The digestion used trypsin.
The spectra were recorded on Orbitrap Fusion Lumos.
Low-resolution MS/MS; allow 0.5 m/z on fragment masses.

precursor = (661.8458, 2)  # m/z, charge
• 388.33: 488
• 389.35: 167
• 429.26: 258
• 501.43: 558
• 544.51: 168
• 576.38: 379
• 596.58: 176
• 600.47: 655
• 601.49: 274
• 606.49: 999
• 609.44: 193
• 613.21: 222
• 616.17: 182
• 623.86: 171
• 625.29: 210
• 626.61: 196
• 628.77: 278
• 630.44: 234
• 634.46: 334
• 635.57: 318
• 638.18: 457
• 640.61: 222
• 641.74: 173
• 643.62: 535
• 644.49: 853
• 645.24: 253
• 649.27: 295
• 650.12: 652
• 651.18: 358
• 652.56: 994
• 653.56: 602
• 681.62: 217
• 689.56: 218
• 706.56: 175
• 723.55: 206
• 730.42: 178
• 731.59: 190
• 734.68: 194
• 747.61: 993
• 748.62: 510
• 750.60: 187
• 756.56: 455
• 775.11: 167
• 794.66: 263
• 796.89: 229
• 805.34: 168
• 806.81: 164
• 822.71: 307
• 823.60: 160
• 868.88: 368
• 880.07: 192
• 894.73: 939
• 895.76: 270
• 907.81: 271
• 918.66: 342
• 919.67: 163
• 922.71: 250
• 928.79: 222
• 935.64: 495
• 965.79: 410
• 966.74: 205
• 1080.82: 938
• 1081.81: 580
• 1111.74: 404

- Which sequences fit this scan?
  NQDAFFVLGGVR (near certain)

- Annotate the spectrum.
  388.33 -> y4, 501.43 -> y5, 600.47 -> y6, 747.61 -> y7, 894.73 -> y8, 965.79 -> y9, 1080.82 -> y10, 429.26 -> b4, 576.38 -> b5, 723.55 -> b6, 822.71 -> b7, 935.64 -> b8, 389.35 -> y4 iso1, 601.49 -> y6 iso1, 748.62 -> y7 iso1, 823.60 -> b7 iso1, 895.76 -> y8 iso1, 966.74 -> y9 iso1, 1081.81 -> y10 iso1